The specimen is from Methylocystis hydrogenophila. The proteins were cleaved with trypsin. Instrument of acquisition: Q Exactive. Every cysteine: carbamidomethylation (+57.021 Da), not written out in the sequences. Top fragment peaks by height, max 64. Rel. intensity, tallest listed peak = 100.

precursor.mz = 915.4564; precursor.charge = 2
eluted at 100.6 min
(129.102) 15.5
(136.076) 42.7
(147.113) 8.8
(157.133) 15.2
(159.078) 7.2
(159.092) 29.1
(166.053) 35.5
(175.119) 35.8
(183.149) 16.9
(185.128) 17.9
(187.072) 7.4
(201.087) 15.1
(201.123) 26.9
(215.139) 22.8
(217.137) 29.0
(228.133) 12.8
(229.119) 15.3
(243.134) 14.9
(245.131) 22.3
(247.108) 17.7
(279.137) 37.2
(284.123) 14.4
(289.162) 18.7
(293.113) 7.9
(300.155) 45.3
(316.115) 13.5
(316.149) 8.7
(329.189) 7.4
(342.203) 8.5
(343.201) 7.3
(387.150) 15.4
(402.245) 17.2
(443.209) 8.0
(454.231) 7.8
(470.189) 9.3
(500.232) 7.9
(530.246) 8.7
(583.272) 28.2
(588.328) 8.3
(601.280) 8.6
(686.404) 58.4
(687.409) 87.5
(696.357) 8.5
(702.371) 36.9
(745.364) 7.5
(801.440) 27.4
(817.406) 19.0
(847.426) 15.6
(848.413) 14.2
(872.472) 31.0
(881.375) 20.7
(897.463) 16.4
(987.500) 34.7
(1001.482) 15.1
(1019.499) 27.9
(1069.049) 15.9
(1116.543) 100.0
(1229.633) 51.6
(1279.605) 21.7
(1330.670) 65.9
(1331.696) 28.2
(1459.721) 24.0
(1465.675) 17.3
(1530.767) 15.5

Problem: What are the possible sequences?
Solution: IADAETIEDAVNWLNR [0.99]

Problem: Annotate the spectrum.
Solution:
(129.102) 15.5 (n/a)
(136.076) 42.7 (n/a)
(147.113) 8.8 (n/a)
(157.133) 15.2 (a2)
(159.078) 7.2 (int(AD-CO))
(159.092) 29.1 (imm(W))
(166.053) 35.5 (n/a)
(175.119) 35.8 (y1)
(183.149) 16.9 (n/a)
(185.128) 17.9 (b2)
(187.072) 7.4 (int(AD))
(201.087) 15.1 (int(AE))
(201.123) 26.9 (n/a)
(215.139) 22.8 (int(TI))
(217.137) 29.0 (n/a)
(228.133) 12.8 (int(LN))
(229.119) 15.3 (n/a)
(243.134) 14.9 (int(IE))
(245.131) 22.3 (n/a)
(247.108) 17.7 (n/a)
(279.137) 37.2 (n/a)
(284.123) 14.4 (n/a)
(289.162) 18.7 (y2)
(293.113) 7.9 (n/a)
(300.155) 45.3 (b3)
(316.115) 13.5 (int(DAE))
(316.149) 8.7 (n/a)
(329.189) 7.4 (n/a)
(342.203) 8.5 (n/a)
(343.201) 7.3 (n/a)
(387.150) 15.4 (int(ADAE))
(402.245) 17.2 (y3)
(443.209) 8.0 (n/a)
(454.231) 7.8 (n/a)
(470.189) 9.3 (n/a)
(500.232) 7.9 (b5)
(530.246) 8.7 (n/a)
(583.272) 28.2 (b6-H2O)
(588.328) 8.3 (y4)
(601.280) 8.6 (b6)
(686.404) 58.4 (n/a)
(687.409) 87.5 (n/a)
(696.357) 8.5 (b7-H2O)
(702.371) 36.9 (y5)
(745.364) 7.5 (n/a)
(801.440) 27.4 (y6)
(817.406) 19.0 (n/a)
(847.426) 15.6 (n/a)
(848.413) 14.2 (n/a)
(872.472) 31.0 (y7)
(881.375) 20.7 (n/a)
(897.463) 16.4 (n/a)
(987.500) 34.7 (y8)
(1001.482) 15.1 (n/a)
(1019.499) 27.9 (n/a)
(1069.049) 15.9 (n/a)
(1116.543) 100.0 (y9)
(1229.633) 51.6 (y10)
(1279.605) 21.7 (n/a)
(1330.670) 65.9 (y11)
(1331.696) 28.2 (n/a)
(1459.721) 24.0 (y12)
(1465.675) 17.3 (n/a)
(1530.767) 15.5 (y13)